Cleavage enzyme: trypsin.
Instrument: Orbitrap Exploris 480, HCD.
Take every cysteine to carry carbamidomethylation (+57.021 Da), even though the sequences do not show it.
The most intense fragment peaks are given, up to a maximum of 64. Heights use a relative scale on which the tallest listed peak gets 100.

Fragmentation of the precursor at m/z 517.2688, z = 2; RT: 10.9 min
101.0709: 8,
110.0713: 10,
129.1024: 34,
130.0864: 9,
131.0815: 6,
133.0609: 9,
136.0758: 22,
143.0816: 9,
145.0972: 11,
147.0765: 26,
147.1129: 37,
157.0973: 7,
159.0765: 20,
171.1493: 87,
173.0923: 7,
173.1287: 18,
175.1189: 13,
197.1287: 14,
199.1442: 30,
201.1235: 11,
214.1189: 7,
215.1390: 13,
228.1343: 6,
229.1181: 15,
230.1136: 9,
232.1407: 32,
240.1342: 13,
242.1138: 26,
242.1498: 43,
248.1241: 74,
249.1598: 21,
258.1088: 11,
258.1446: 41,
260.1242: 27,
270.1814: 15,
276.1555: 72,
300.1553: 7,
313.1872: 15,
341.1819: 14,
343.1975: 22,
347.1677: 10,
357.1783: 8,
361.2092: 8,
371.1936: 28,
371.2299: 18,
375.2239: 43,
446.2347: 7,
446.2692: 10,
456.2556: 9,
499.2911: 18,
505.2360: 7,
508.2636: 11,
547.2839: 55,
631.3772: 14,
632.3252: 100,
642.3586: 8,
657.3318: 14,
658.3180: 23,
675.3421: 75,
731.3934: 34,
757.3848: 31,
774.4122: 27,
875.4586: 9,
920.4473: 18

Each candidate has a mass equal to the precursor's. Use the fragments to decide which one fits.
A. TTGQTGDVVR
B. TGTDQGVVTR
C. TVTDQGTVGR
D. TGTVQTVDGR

The answer is TGTVQTVDGR, option D. b and y ions with a match: 3 for A, 5 for B, 3 for C and 10 for D.

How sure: high
Marked peaks: 101.0709 is immonium Q | 131.0815 is a2 | 159.0765 is b2 | 175.1189 is y1 | 232.1407 is y2 | 240.1342 is int. GTV-18 | 242.1138 is b3-18 | 258.1446 is int. GTV | 260.1242 is b3 | 341.1819 is b4-18 | 347.1677 is y3 | 446.2347 is y4 | 508.2636 is p-18(2+) | 547.2839 is y5 | 657.3318 is y6-18 | 658.3180 is y6-17 | 675.3421 is y6 | 757.3848 is y7-17 | 774.4122 is y7 | 875.4586 is y8